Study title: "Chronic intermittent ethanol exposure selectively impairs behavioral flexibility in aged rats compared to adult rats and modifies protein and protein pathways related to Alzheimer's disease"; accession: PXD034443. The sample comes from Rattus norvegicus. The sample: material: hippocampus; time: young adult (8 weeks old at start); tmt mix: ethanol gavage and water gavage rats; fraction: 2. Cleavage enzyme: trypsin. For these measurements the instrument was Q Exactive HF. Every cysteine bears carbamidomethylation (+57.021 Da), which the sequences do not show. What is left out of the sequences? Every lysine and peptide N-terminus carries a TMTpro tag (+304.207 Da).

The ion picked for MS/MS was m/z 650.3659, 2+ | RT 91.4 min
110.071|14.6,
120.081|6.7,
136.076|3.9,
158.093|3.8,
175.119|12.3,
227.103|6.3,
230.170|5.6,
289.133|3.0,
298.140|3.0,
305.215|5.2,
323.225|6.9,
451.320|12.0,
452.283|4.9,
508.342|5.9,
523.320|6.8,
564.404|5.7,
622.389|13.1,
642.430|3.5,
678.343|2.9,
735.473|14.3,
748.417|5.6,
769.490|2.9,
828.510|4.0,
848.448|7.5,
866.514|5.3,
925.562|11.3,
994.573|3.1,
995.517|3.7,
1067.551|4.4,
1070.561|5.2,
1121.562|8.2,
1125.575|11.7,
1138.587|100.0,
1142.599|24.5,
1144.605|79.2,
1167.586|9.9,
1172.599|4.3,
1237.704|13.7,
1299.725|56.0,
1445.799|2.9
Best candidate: FAVLMQMR
Reliability: 0.99
Not ruled out: none
Calculated mass: 1298.7164 Da
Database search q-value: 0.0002
Species: Rattus norvegicus
Precursor neutral mass: 1298.717 Da
Fragment ions:
175.12 y1
678.34 y5
848.45 y7
452.28 b1
523.32 b2
622.39 b3
735.47 b4
866.51 b5
994.57 b6
158.09 y1-NH3
289.13 y2-NH3
1299.73 precursor
120.08 Imm-F
305.22 intact tag